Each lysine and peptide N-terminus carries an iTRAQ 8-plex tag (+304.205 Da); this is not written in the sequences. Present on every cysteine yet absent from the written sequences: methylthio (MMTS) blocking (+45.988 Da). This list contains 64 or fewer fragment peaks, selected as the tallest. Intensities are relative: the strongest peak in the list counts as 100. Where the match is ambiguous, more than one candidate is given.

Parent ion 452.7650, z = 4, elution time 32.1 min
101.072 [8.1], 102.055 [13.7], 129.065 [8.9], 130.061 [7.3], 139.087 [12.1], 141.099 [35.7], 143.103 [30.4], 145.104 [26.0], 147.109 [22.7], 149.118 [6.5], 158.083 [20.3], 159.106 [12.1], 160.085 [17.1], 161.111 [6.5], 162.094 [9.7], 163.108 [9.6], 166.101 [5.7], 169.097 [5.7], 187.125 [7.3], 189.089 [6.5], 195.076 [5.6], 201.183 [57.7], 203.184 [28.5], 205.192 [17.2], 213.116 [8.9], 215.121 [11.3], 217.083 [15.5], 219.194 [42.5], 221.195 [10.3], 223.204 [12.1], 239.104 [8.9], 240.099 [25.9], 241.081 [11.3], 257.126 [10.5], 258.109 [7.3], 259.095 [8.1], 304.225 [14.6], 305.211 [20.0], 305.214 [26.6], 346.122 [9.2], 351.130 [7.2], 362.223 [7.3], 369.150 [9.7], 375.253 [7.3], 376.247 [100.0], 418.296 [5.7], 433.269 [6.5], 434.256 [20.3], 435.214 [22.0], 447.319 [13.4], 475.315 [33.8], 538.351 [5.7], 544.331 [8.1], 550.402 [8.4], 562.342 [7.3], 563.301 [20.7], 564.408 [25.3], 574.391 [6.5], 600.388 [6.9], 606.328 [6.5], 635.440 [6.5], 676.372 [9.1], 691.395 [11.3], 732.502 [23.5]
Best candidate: AVSEEQQPALK (0.99)
Theoretical neutral mass: 1807.0301 Da; Error: +0.4 ppm; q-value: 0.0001; Protein match: ATP-binding cassette sub-family F member 1 (ABCF1, Q8NE71); Location: 164-174; Order not fixed by the main ion series: E5-Q7, L10-K11
Assigned peaks: 564.408: y2+ | 635.440: y3+ | 732.502: y4+ | 376.247: b1+ | 475.315: b2+ | 562.342: b3+ | 691.395: b4+ | 544.331: b3-H2O+ | 447.319: a2+ | 346.122: SEE internal | 101.072: imm. Q | 102.055: imm. E | 305.214: cleaved tag

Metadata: This sample is of Homo sapiens origin. Conditions of this sample: strain: Calu-3; material: cells. The peptides result from digestion with trypsin. What were the spectra measured on? TripleTOF 5600.